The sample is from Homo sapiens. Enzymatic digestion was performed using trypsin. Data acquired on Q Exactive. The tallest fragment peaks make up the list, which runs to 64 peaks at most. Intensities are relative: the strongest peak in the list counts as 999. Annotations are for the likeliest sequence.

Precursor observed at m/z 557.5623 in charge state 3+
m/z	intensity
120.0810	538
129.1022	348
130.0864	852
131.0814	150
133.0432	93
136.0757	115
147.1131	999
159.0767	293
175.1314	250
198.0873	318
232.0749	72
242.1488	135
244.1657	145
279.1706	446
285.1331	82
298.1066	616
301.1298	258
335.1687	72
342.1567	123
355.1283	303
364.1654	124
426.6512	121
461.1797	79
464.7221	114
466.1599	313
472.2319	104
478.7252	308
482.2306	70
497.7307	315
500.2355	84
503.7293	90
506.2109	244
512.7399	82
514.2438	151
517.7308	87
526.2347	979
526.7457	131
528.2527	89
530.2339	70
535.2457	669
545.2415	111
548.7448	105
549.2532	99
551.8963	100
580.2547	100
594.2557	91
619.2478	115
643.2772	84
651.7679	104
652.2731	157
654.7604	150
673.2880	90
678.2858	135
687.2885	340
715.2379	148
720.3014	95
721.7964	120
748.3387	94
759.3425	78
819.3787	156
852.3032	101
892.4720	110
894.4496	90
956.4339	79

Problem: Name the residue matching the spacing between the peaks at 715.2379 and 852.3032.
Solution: Observed 137.0653, residue mass 137.0589, matched to histidine (H).

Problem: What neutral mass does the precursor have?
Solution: Mass (neutral) 1669.665 Da, computed as (m/z − 1.00728) × 3.

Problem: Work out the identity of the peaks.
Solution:
* 120.0810 = imm. F
* 129.1022 = y1-18
* 130.0864 = y1-17
* 131.0814 = a2
* 133.0432 = imm. C(cam)
* 136.0757 = imm. Y
* 147.1131 = y1
* 159.0767 = b2
* 198.0873 = b3-18
* 232.0749 = internal AC(+57.02)
* 285.1331 = internal FH
* 298.1066 = y2
* 301.1298 = internal HY
* 342.1567 = internal GFH
* 355.1283 = y3
* 426.6512 = y7^2
* 466.1599 = y4-18
* 478.7252 = b9^2
* 514.2438 = b10^2
* 594.2557 = b11^2
* 654.7604 = y11^2
* 678.2858 = b13-18^2
* 687.2885 = b13^2
* 715.2379 = y6
* 819.3787 = b8
* 852.3032 = y7
* 956.4339 = b9

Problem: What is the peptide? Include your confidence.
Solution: {"ASGFHYGVHAC(+57.02)EGC(+47.98)K": 0.90}

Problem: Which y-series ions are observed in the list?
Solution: y1, y2, y3, y6, y7 and y11.